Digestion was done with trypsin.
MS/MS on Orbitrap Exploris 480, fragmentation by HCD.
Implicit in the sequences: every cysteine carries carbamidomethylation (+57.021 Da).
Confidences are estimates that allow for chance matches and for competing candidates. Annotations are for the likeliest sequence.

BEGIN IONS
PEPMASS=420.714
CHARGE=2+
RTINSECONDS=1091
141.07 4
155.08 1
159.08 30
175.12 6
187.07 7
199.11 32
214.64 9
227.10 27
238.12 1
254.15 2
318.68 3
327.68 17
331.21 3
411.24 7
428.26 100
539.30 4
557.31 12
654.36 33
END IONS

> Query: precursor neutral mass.
By the relation M = (m/z − 1.00728) × 2, M is 839.413 Da.

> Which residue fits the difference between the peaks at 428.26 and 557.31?
A gap of 129.05 fits glutamate (E), residue mass 129.04.

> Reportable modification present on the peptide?
No, none to report.

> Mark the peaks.
155.08 = int PG; 159.08 = a2; 175.12 = y1; 187.07 = b2; 199.11 = int PE-28; 214.64 = y4^2; 227.10 = int PE; 254.15 = int PGV; 318.68 = y6-18^2; 327.68 = y6^2; 331.21 = y3; 411.24 = y4-17; 428.26 = y4; 539.30 = y5-18; 557.31 = y5; 654.36 = y6

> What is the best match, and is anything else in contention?
1. DAPEPGVR (very high, 99%)

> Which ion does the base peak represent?
The signal at m/z 428.26 corresponds to y4, namely the last 4 residues (PGVR), charge 1+.

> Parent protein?
Uncharacterized protein LOC113496765 (LOC113496765, A0A7E5VU75), residues 1111 to 1118 (other genes whose proteins hold it: 1).

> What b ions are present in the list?
b2.